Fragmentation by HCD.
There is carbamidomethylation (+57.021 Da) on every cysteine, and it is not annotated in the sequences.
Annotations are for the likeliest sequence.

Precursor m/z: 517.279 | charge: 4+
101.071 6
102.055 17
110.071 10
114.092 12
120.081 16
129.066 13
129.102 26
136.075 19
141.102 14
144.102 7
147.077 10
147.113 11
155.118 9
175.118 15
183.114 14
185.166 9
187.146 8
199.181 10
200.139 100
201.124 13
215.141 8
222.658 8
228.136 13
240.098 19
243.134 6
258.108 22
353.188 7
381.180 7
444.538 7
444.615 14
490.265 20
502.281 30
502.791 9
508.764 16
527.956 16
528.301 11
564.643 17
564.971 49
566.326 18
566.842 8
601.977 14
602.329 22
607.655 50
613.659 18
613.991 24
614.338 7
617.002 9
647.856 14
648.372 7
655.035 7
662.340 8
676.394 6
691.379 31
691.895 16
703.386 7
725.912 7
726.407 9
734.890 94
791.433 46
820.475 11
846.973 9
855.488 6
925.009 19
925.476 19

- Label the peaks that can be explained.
  175.118 y1 +R, 222.658 y3²⁺ +LR, 502.281 y8²⁺, 566.326 y9²⁺ +K, 647.856 y10²⁺ +Y, 691.379 y11²⁺ +S, 734.890 y12²⁺ +S, 490.265 y12³⁺, 791.433 y13²⁺ +I, 527.956 y13³⁺, 613.659 y15³⁺ +EQ, 228.136 b2 +NI, 200.139 a2, 183.114 IS-H2O internal, 187.146 IT-CO internal, 201.124 IS internal, 215.141 IT internal, 240.098 EQ-H2O internal, 243.134 IE internal, 258.108 EQ internal, 101.071 Q immonium, 102.055 E immonium, 136.075 Y immonium, 613.991 y15³⁺+i

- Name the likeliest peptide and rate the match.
  NIEQISSYKSEITELRR (confident, 99%)

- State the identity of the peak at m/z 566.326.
  The peak at m/z 566.326 belongs to y9²⁺, i.e. the last 9 residues (KSEITELRR), charge 2+.